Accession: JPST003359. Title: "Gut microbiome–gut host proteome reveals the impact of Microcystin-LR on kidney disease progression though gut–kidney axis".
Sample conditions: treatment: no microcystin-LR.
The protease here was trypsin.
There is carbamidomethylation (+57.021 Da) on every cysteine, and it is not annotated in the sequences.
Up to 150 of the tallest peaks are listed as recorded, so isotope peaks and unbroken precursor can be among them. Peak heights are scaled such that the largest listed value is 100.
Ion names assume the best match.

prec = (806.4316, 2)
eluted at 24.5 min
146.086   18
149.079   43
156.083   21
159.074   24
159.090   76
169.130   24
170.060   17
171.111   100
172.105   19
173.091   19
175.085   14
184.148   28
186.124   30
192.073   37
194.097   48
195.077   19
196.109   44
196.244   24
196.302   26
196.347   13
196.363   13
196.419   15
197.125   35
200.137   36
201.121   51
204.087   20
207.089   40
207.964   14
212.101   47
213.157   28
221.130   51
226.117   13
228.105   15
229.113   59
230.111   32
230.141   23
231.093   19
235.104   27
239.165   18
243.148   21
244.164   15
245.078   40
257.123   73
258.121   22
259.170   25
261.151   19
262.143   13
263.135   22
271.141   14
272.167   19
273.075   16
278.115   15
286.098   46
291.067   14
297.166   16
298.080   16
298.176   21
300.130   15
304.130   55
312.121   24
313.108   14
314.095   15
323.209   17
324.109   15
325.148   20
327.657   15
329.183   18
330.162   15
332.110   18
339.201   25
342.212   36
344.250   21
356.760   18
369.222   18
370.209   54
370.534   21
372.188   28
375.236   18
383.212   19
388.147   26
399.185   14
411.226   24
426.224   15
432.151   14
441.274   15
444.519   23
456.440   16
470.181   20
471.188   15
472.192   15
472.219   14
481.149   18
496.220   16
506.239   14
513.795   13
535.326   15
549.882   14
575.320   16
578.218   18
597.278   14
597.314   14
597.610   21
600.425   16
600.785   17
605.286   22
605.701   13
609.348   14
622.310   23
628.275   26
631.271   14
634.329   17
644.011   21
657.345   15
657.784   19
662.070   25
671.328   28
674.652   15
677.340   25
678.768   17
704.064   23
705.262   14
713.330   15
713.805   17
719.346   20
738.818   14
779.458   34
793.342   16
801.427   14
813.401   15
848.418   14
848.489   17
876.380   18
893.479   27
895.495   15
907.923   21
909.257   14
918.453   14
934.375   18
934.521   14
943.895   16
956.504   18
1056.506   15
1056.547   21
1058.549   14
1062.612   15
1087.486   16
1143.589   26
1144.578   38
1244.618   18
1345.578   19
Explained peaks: 171.111 -> b(2) | 342.212 -> a(4) | 370.209 -> b(4) | 375.236 -> y(3) | 609.348 -> y(5) | 677.340 -> y(12)-NH3++ | 719.346 -> b(7) | 779.458 -> y(7) | 893.479 -> y(8) | 1056.547 -> y(9) | 1143.589 -> y(10)
Proposed peptides:
#1 LGAQVSYNGLSFSIR: highly likely
Modified residues: none
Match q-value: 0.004
Measured neutral mass: 1610.849 Da
Residues whose order the peaks leave open: L1-G2, A3-Q4, G9-L10, S11-F12, S13-R15